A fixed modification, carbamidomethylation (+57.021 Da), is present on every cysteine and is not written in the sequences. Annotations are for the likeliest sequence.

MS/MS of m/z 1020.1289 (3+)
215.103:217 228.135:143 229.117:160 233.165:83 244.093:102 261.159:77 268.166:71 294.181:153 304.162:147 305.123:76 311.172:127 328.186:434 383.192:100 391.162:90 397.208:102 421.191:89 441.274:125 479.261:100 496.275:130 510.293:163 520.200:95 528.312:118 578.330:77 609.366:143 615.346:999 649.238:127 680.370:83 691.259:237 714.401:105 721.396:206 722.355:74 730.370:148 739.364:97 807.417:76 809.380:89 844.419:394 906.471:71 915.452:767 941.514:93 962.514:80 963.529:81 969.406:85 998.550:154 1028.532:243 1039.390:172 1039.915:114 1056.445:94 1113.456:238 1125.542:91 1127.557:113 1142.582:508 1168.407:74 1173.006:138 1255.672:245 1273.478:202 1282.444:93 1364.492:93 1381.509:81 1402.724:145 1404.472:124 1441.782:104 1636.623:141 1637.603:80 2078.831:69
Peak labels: 294.18 y2 +FK, 479.26 y4 +NA, 722.36 y6 +NE, 809.38 y7 +S, 969.41 y8 +C, 1056.45 y9 +S, 1113.46 y10 +G, 1273.48 y11 +C, 1636.62 y14 +TMM, 1173.01 y21++, 215.10 b2 +DV, 328.19 b3 +L, 441.27 b4 +L, 528.31 b5 +S, 714.40 b7 +VS, 510.29 b5-H2O, 609.37 b6-H2O, 268.17 internal-PGL, 311.17 internal-PNV, 578.33 internal-PGLPNV
Candidate: DVLLSVSPGLPNVMTMMCGSCSNENAFK (0.99)
PTMs: only the fixed ones
Theoretical neutral mass: 3057.3738 Da
Precursor mass error: -2.9 ppm
Species: Psylliodes chrysocephalus

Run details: Organism: Psylliodes chrysocephalus. The digestion used trypsin. Note that the data were acquired on Q Exactive with HCD fragmentation.